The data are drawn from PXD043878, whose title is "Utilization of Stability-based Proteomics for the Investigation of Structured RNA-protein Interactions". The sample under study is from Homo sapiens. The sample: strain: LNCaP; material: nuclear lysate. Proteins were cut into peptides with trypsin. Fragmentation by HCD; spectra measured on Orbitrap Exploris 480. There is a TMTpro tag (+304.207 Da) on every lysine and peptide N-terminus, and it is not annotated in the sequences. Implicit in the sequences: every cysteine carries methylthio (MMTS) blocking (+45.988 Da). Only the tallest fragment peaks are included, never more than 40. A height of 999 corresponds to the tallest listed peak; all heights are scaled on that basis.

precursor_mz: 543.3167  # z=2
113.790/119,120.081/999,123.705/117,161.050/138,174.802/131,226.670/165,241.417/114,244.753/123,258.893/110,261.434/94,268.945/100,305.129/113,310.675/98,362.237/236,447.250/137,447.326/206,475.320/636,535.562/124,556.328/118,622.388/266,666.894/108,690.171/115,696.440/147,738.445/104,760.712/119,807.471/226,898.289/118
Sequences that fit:
- GLFGQLF [probable]
PTMs: only the fixed ones; Intensity explained: 51%; Bond coverage: 4 of 6; Protein: Ubiquitin-like modifier-activating enzyme 1 (UBA1, P22314); Species: Homo sapiens; Measured neutral mass: 1084.619 Da; Stretches of unproven order: G4-Q5, L6-F7
Peaks accounted for: 120.08 (imm(F)); 362.24 (b1); 447.33 (a2); 475.32 (b2); 622.39 (b3); 807.47 (b5)